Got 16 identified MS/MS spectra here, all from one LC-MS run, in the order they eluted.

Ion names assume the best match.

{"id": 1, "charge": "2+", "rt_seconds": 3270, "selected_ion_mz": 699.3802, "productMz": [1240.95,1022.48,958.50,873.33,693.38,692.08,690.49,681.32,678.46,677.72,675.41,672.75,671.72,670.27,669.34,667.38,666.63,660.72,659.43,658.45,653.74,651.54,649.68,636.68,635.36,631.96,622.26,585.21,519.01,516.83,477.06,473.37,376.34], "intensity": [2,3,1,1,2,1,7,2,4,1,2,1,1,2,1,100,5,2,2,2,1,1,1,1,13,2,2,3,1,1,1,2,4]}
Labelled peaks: 376.34 y1, 1022.48 b7, 690.49 precursor-H2O^2
Proposed sequence: (tmt)-AM(ox)QM(ox)AIDK(tmt)
Confidence in the match: probable

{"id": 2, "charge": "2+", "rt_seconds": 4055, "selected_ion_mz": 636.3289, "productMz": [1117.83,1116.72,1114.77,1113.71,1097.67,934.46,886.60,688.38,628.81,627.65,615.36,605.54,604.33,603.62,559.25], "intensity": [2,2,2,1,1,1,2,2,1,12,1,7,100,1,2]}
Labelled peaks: 559.25 b3, 688.38 b4, 934.46 b6, 627.65 precursor-H2O^2
Proposed sequence: (tmt)-SLEEM(ox)VYR
Confidence in the match: probable

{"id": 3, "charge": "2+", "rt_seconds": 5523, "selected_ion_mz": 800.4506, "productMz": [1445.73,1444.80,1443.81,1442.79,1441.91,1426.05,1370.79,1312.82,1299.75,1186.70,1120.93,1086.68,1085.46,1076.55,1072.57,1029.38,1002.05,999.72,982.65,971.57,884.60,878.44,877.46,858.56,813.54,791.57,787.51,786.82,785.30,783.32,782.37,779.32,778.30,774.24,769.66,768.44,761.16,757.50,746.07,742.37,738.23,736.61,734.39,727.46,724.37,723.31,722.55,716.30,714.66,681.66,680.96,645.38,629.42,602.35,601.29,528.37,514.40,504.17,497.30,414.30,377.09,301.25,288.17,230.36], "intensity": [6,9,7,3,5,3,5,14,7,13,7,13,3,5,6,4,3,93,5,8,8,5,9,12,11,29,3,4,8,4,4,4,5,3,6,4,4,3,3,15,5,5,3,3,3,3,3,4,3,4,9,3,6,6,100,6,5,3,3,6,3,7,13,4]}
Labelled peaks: 288.17 y2, 514.40 y4, 601.29 y5, 787.51 y7, 858.56 y8, 971.57 y9, 1072.57 y10, 1186.70 y11, 1299.75 y12, 301.25 b1, 414.30 b2, 528.37 b3, 629.42 b4, 742.37 b5, 813.54 b6, 884.60 b7, 999.72 b8, 1086.68 b9, 1312.82 b11, 497.30 y4-NH3, 982.65 b8-NH3, 714.66 a5, 791.57 precursor-H2O^2, 602.35 y5 iso1
Proposed sequence: (tmt)-AINTLAADSPEIR
Confidence in the match: secure

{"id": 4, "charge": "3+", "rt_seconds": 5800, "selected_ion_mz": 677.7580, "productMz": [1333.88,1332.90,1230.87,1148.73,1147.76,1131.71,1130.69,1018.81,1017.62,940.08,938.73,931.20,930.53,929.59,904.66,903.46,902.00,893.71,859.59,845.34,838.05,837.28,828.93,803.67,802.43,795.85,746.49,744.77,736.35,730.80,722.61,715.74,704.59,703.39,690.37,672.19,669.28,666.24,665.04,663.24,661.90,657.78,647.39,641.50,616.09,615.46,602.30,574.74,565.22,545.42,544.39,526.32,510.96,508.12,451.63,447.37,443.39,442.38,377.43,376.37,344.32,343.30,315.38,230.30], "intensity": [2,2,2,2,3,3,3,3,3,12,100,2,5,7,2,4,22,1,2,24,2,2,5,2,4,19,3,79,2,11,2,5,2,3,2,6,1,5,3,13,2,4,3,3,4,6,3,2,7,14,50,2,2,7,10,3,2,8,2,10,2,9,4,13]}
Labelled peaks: 376.37 y1, 447.37 y2, 544.39 y3, 451.63 y4^2, 615.46 y7^2, 665.04 y8^2, 715.74 y9^2, 795.85 y10^2, 845.34 y11^2, 343.30 b1, 442.38 b2, 602.30 b3, 703.39 b4, 802.43 b5, 903.46 b6, 1017.62 b7, 1130.69 b8, 744.77 b9^2, 315.38 a1, 377.43 y1 iso1, 545.42 y3 iso1, 704.59 b4 iso1, 904.66 b6 iso1
Proposed sequence: (tmt)-LVC(cam)TVTNLK(tmt)PAK(tmt)
Confidence in the match: secure

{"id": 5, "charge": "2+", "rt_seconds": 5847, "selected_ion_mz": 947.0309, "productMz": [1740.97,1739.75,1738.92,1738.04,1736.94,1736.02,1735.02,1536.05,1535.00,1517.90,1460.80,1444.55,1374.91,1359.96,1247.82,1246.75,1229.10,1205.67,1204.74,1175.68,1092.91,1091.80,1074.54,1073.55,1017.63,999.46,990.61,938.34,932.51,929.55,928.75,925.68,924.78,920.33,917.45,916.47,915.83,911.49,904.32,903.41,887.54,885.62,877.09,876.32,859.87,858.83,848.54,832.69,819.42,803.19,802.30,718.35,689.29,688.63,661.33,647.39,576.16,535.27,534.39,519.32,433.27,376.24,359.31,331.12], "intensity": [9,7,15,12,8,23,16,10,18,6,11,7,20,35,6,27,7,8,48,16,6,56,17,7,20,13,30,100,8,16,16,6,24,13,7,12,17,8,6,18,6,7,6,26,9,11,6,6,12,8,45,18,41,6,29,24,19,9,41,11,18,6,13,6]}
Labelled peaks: 376.24 y1, 433.27 y2, 534.39 y3, 647.39 y4, 718.35 y5, 819.42 y6, 876.32 y7, 990.61 y8, 1091.80 y9, 1204.74 y10, 1374.91 y12, 1535.00 y13, 359.31 b1, 519.32 b2, 576.16 b3, 689.29 b4, 802.30 b5, 903.41 b6, 1017.63 b7, 1074.54 b8, 1175.68 b9, 1246.75 b10, 1359.96 b11, 1460.80 b12, 1073.55 y9-H2O, 885.62 b6-H2O, 999.46 b7-H2O, 331.12 a1, 661.33 a4, 938.34 precursor-H2O^2, 535.27 y3 iso1, 803.19 b5 iso1, 904.32 b6 iso1, 1092.91 y9 iso1, 1205.67 y10 iso1, 1247.82 b10 iso1, 1536.05 y13 iso1
Proposed sequence: (tmt)-EC(cam)GILTNGTAITGK(tmt)
Confidence in the match: secure

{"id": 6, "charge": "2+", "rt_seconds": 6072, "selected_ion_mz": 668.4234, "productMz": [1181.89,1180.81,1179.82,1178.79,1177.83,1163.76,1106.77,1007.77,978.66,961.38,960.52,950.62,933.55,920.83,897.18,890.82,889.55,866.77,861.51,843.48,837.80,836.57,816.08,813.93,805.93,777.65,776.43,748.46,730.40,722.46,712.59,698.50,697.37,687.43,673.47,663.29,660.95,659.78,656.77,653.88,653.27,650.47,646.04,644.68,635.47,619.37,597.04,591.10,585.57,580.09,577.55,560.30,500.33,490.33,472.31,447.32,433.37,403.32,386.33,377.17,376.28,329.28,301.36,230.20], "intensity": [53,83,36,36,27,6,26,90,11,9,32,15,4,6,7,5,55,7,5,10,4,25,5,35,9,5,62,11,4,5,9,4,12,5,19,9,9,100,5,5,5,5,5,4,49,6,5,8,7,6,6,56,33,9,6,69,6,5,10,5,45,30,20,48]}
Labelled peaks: 376.28 y1, 447.32 y2, 560.30 y3, 673.47 y4, 836.57 y5, 950.62 y6, 1007.77 y7, 329.28 b1, 386.33 b2, 500.33 b3, 663.29 b4, 776.43 b5, 889.55 b6, 960.52 b7, 933.55 y6-NH3, 301.36 a1, 472.31 a3, 748.46 a5, 861.51 a6, 659.78 precursor-H2O^2, 377.17 y1 iso1, 961.38 b7 iso1
Proposed sequence: (tmt)-VGNYLLAK(tmt)
Confidence in the match: secure

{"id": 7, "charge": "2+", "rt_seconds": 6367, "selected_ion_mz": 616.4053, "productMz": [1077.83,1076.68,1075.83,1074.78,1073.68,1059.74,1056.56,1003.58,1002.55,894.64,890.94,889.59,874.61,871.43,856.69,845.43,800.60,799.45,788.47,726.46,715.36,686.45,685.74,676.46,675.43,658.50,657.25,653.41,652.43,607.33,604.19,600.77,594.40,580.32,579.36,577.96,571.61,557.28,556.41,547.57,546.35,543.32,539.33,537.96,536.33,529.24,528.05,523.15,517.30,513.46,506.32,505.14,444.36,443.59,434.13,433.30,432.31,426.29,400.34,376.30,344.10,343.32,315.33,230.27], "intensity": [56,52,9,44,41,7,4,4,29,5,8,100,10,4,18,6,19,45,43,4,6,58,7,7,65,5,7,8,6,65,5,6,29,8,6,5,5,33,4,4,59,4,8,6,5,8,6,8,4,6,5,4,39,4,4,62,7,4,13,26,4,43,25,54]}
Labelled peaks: 376.30 y1, 433.30 y2, 546.35 y3, 675.43 y4, 788.47 y5, 889.59 y6, 343.32 b1, 444.36 b2, 557.28 b3, 686.45 b4, 799.45 b5, 856.69 b6, 426.29 b2-H2O, 539.33 b3-H2O, 315.33 a1, 607.33 precursor-H2O^2, 434.13 y2 iso1, 676.46 y4 iso1, 800.60 b5 iso1
Proposed sequence: (tmt)-LTIELGK(tmt)
Confidence in the match: secure

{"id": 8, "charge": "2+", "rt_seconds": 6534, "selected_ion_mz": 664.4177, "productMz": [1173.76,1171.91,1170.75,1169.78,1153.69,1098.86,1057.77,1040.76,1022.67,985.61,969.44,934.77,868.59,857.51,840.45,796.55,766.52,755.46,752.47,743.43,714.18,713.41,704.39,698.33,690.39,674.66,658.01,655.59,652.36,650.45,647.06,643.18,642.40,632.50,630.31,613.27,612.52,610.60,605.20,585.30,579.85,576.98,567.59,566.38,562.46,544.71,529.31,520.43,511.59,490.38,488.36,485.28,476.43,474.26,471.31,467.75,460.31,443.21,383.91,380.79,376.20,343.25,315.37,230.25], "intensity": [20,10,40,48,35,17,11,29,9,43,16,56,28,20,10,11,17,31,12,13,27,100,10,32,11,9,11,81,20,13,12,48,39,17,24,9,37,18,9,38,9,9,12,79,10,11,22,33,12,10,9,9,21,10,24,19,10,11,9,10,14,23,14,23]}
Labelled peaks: 460.31 y4, 630.31 y6, 743.43 y7, 857.51 y8, 985.61 y9, 343.25 b1, 471.31 b2, 585.30 b3, 698.33 b4, 755.46 b5, 868.59 b6, 969.44 b7, 1040.76 b8, 1153.69 b9, 1022.67 b8-H2O, 443.21 y4-NH3 or a2, 655.59 precursor-H2O^2
Proposed sequence: (tmt)-LQNIGLTALR
Confidence in the match: secure

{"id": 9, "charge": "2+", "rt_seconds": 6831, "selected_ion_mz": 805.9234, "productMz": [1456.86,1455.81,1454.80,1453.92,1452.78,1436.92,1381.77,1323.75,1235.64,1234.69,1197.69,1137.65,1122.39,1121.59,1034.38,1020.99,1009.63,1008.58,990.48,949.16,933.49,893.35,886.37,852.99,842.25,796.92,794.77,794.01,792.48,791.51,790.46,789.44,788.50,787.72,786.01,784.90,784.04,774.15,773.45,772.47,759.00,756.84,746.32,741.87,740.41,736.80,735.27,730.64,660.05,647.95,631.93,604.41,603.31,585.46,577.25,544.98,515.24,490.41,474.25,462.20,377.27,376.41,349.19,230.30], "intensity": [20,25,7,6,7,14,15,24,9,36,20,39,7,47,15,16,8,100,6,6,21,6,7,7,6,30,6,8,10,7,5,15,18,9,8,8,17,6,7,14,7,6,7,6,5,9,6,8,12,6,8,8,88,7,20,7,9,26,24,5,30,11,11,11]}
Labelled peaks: 474.25 y3, 603.31 y4, 933.49 y8, 1121.59 y10, 1234.69 y11, 377.27 b1, 490.41 b2, 792.48 b6, 1008.58 b8, 1137.65 b9, 1323.75 b10, 1436.92 b11, 585.46 y4-H2O, 990.48 b8-H2O, 349.19 a1, 796.92 precursor-H2O^2, 604.41 y4 iso1, 1009.63 b8 iso1, 1235.64 y11 iso1
Proposed sequence: (tmt)-FISTGGTDEWIR
Confidence in the match: secure

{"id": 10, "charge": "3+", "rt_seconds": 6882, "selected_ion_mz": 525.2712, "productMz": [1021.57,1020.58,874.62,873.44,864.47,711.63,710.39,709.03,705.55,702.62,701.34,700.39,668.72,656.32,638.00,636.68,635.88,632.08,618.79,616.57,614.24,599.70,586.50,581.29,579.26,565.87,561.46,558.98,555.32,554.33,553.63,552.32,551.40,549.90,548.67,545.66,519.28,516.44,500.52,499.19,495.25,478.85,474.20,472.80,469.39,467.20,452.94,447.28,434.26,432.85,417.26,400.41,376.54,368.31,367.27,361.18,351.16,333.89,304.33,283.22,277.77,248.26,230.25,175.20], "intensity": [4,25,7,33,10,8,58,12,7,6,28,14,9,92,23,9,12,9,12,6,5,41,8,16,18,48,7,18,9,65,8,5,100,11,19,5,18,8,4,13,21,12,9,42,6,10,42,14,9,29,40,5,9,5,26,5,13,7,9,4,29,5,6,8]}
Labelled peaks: 175.20 y1, 417.26 y3, 554.33 y4, 277.77 y4^2, 701.34 y5, 351.16 y5^2, 864.47 y6, 432.85 y6^2, 599.70 y9^2, 434.26 b2, 581.29 b3, 710.39 b4, 873.44 b5, 1020.58 b6, 579.26 b7^2, 635.88 b8^2, 700.39 b9^2, 519.28 precursor-H2O^3, 555.32 y4 iso1, 874.62 b5 iso1, 1021.57 b6 iso1
Proposed sequence: (tmt)-FGFEYFHLER
Confidence in the match: secure

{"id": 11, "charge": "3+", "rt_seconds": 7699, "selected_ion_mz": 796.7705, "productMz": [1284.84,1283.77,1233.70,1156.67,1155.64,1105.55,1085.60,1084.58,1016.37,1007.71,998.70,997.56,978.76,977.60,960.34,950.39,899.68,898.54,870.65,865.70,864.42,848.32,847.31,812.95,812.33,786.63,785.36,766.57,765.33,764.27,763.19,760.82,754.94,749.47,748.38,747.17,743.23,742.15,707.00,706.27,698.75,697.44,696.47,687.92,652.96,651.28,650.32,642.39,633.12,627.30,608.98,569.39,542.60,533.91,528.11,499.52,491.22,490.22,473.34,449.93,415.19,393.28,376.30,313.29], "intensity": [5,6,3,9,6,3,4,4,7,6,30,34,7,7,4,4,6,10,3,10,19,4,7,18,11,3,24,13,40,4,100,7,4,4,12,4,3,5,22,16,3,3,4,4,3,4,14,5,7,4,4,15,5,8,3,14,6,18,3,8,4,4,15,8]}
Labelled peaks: 376.30 y1, 490.22 y2, 650.32 y3, 765.33 y4, 864.42 y5, 977.60 y6, 1105.55 y7, 1233.70 y8, 652.96 y9^2, 696.47 y10^2, 785.36 b6, 898.54 b7, 449.93 b7^2, 997.56 b8, 499.52 b8^2, 1084.58 b9, 1155.64 b10, 1283.77 b11, 642.39 b11^2, 706.27 b12^2, 763.19 b13^2, 812.95 b14^2, 473.34 y2-NH3, 748.38 y4-NH3, 533.91 b9-H2O^2, 569.39 b10-H2O^2, 491.22 y2 iso1, 651.28 y3 iso1, 749.47 y4-NH3 iso1, 899.68 b7 iso1, 1284.84 b11 iso1
Proposed sequence: (tmt)-AGLANELVSAQQLVDC(cam)NK(tmt)
Confidence in the match: secure

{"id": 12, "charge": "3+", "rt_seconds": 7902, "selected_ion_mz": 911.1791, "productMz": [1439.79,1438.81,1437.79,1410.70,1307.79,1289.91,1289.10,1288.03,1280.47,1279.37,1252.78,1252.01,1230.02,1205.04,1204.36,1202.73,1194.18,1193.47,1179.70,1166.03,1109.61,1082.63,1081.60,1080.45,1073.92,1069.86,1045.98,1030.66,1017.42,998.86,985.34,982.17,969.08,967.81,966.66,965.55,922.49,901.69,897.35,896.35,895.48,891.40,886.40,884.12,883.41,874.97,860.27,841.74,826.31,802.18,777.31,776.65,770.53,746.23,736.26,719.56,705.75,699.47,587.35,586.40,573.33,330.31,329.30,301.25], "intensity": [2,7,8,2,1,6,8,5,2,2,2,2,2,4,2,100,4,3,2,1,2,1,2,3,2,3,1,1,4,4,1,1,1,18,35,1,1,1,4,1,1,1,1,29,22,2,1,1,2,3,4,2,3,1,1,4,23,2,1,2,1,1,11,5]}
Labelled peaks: 770.53 y8, 966.66 y10, 777.31 y13^2, 998.86 y17^2, 1080.45 y18^2, 329.30 b1, 883.41 b11^2, 1017.42 b14^2, 1279.37 b20^2, 301.25 a1, 967.81 y10 iso1
Proposed sequence: (tmt)-VPFYGEQENK(tmt)DPVAIALAGVR
Confidence in the match: secure

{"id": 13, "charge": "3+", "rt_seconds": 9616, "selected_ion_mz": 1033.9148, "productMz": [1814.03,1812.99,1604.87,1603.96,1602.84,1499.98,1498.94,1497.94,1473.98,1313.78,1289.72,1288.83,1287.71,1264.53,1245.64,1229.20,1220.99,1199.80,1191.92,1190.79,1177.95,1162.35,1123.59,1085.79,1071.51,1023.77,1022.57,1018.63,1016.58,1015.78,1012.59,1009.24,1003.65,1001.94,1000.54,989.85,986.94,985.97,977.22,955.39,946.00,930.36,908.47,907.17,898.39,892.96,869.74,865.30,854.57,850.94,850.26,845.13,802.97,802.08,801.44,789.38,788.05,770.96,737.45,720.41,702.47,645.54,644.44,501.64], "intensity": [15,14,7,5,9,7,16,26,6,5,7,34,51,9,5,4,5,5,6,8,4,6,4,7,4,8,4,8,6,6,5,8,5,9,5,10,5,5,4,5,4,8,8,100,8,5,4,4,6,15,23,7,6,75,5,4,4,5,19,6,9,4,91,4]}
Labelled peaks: 720.41 y6, 1287.71 y11, 644.44 y11^2, 1497.94 y13, 985.97 y17^2, 1000.54 b6, 737.45 b10^2, 1602.84 b11, 802.08 b11^2, 850.26 b12^2, 1812.99 b13, 907.17 b13^2, 1085.79 b16^2, 702.47 y6-H2O, 898.39 b13-H2O^2 or b13-NH3^2, 1288.83 y11 iso1, 1498.94 y13 iso1, 1603.96 b11 iso1, 1814.03 b13 iso1
Proposed sequence: (tmt)-QYRPLLEC(cam)LAEPLPPYPLYIGVLR
Confidence in the match: probable

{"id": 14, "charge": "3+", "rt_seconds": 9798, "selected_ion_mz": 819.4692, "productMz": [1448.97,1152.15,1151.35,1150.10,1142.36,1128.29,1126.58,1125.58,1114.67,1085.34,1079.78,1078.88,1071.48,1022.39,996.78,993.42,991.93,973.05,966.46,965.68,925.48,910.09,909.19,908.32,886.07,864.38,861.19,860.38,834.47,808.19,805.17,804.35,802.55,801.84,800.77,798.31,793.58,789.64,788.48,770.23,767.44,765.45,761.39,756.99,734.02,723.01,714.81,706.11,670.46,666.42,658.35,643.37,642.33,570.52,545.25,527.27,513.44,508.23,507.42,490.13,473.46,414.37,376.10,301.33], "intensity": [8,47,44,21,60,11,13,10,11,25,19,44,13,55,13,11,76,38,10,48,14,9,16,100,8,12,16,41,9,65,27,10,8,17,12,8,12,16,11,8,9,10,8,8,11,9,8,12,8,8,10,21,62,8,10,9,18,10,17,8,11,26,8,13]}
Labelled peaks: 513.44 y5, 507.42 y10^2, 834.47 y16^2, 908.32 y17^2, 965.68 y18^2, 1022.39 y19^2, 1078.88 y20^2, 301.33 b1, 414.37 b2, 642.33 b4, 789.64 b5, 860.38 b6, 658.35 b10^2, 808.19 b13^2, 1085.34 b19^2, 1448.97 y14-NH3, 527.27 b3 or y15-H2O^3, 643.37 b4 iso1, 861.19 b6 iso1
Proposed sequence: (tmt)-ALLDFAMPLLEATATRPGAIR
Confidence in the match: secure

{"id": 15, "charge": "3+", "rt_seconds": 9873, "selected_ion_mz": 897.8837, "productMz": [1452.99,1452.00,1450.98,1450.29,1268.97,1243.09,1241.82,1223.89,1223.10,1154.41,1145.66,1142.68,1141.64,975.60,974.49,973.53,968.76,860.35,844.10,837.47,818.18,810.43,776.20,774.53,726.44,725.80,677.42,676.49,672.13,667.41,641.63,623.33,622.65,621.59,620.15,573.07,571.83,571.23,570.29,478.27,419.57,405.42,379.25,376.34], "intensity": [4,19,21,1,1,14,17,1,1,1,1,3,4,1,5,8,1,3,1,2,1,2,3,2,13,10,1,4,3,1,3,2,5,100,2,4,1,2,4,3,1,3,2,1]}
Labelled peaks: 570.29 y3, 641.63 y4, 837.47 y6, 573.07 y9^2, 1241.82 y10, 621.59 y10^2, 776.20 y13^2, 860.35 y15^2, 810.43 b6, 973.53 b7, 1141.64 b9, 676.49 b11^2, 1450.98 b12, 725.80 b12^2, 571.23 y3 iso1, 974.49 b7 iso1, 1142.68 b9 iso1, 1452.00 b12 iso1
Proposed sequence: (tmt)-APIDALYPAPLVPPPLPVAPPK(tmt)
Confidence in the match: probable

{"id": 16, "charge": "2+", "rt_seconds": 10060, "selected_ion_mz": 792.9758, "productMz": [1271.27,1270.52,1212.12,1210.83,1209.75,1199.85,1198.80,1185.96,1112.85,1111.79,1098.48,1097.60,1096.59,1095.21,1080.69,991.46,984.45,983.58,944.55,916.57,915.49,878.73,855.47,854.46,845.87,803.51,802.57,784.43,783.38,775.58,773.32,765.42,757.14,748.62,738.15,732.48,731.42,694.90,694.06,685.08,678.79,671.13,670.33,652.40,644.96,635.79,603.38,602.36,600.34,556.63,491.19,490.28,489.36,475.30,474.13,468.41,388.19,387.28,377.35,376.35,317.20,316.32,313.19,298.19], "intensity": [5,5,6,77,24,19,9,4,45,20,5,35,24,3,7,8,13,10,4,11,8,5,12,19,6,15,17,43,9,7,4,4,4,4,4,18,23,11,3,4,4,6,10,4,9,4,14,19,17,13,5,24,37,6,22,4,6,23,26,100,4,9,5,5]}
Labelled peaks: 376.35 y1, 489.36 y2, 602.36 y3, 731.42 y4, 802.57 y5, 915.49 y6, 1111.79 y8, 556.63 y8^2, 1198.80 y9, 685.08 y11^2, 316.32 b3, 387.28 b4, 474.13 b5, 670.33 b7, 783.38 b8, 854.46 b9, 983.58 b10, 1096.59 b11, 1209.75 b12, 298.19 b3-H2O, 652.40 b7-H2O, 765.42 b8-H2O, 377.35 y1 iso1, 388.19 b4 iso1, 475.30 b5 iso1, 855.47 b9 iso1
Proposed sequence: (ac)-SSVASPVLAELLK(tmt)
Confidence in the match: secure

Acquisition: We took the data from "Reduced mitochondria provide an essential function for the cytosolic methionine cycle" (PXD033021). Source organism: Paratrimastix pyriformis. The digestion used trypsin. Mass spectrometer Orbitrap Fusion, fragmentation CID. Fragment tolerance: 0.5 m/z.